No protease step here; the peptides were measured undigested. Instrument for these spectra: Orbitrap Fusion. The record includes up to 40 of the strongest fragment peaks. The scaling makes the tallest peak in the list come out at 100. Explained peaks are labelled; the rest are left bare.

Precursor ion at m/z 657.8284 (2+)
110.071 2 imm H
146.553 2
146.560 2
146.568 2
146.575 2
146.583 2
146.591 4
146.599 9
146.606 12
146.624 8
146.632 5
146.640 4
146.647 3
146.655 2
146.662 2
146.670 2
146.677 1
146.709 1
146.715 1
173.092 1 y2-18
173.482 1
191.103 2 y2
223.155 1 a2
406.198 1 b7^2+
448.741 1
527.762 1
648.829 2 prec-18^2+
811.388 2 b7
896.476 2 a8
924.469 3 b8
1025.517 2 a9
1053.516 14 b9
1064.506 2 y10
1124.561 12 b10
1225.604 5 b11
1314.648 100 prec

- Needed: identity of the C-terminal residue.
  That is alanine (A).

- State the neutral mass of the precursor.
  1313.642 Da. Working: subtract the proton mass 1.00728 from the m/z, then multiply by 2.

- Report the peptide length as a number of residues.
  The peptide has 12 residues.

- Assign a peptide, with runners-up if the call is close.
  HLARECTIEATA (99%)

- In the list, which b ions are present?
  b7, b8, b9, b10 and b11.

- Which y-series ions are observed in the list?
  y2 and y10.